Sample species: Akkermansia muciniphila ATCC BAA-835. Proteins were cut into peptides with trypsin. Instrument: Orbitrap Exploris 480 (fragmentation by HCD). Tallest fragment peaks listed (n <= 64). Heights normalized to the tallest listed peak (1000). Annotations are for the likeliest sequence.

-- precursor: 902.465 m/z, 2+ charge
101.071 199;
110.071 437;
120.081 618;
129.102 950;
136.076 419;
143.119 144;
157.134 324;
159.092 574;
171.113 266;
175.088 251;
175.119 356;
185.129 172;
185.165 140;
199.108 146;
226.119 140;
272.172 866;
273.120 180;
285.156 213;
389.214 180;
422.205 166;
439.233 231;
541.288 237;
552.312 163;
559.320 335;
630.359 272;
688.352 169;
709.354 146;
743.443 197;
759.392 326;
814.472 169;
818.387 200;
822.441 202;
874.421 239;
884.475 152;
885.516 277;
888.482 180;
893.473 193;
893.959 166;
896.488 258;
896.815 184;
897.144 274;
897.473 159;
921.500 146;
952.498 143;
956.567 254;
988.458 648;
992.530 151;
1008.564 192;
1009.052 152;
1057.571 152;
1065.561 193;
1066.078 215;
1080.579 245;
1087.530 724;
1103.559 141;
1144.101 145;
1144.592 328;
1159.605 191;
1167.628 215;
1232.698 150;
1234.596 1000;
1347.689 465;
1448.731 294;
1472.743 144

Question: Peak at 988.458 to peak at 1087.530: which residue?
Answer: A gap of 99.072 fits valine (V), residue mass 99.068.

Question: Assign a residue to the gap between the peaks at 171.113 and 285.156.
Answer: Gap 114.043: asparagine (N), residue mass 114.043.

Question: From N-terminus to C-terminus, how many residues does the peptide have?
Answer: The peptide has 17 residues.

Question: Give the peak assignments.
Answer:
175.12	y1 +R
541.29	y5
688.35	y6 +F
759.39	y7 +A
874.42	y8 +D
988.46	y9 +N
1087.53	y10 +V
1234.60	y11 +F
1347.69	y12 +L
1448.73	y13 +T
171.11	b2 +LG
285.16	b3 +N
439.23	b5-H2O
552.31	b6-H2O
143.12	a2
893.96	p-NH3++
110.07	immonium H
120.08	immonium F

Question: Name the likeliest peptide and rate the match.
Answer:
1. LGNATLFVNDAFGTAHR (firm)